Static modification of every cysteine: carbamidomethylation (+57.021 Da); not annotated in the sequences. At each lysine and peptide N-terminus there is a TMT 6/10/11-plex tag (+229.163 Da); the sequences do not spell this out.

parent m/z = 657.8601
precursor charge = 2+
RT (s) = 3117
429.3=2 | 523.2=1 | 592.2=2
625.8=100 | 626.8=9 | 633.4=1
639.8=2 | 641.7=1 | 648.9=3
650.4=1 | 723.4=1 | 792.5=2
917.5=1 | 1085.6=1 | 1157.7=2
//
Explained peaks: b5 792.5, precursor-H2O 2+ 648.9
Candidates, best first:
1) AQYAEM(ox)K (90%)
Chemical formula: C52[13C]8H97N11[15N]2O17S; Error: +0.1 ppm; Share of listed intensity explained: 4%; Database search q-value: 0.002; Species: Paratrimastix pyriformis

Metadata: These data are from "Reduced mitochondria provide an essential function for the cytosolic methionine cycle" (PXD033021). The biological material was derived from Paratrimastix pyriformis. Sample details: material: cells; tmt channels: differential centrifugation subcellular fractions (LOPIT). The sample was digested using trypsin. Tandem mass spectra were obtained on Orbitrap Fusion by means of CID fragmentation. Fragments were measured at unit resolution, so match them within 0.5 m/z.